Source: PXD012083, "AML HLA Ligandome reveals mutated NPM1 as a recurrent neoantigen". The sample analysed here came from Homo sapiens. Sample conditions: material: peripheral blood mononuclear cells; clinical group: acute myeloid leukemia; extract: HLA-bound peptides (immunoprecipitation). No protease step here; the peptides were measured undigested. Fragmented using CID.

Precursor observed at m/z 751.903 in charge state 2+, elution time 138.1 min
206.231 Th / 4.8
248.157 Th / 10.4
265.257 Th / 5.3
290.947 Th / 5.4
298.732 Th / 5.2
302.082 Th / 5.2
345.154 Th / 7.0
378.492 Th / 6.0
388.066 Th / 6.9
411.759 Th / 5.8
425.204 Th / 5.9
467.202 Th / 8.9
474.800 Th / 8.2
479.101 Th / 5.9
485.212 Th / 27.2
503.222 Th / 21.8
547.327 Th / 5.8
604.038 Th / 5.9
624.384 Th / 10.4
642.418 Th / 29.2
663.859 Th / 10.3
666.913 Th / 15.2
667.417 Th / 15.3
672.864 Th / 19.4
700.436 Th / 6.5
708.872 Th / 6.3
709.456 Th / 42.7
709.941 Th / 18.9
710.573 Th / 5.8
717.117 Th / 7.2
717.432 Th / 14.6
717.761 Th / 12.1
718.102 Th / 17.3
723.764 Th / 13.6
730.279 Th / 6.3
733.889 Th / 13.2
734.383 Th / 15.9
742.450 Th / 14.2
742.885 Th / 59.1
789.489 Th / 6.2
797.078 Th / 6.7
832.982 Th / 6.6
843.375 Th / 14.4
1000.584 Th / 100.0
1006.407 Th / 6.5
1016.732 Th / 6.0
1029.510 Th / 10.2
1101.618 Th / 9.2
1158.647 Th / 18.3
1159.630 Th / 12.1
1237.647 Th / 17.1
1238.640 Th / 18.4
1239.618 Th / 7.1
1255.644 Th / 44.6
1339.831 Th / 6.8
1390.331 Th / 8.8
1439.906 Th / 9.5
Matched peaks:
- y2 +KT, 248.157
- y6, 642.418
- y7 +F, 789.489
- y9 +PN, 1000.584
- y10 +T, 1101.618
- y11 +G, 1158.647
- y12++ +W, 672.864
- b3 +TGW, 345.154
- b5 +GT, 503.222
- b12, 1255.644
- y12-H2O++, 663.859
- b5-H2O, 485.212
- b8-H2O, 843.375
- b12-H2O, 1237.647
- b12-NH3, 1238.640
- precursor-H2O++, 742.885
Call: TGWGTPNFPALLKT, confident, 99%
Monoisotopic mass: 1501.7929 Da
Matched intensity: 51%
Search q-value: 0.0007
Taxon: Homo sapiens
Precursor neutral mass: 1501.791 Da
Residues the ladder does not order: T1-G2, P6-N7, P9-L12, K13-T14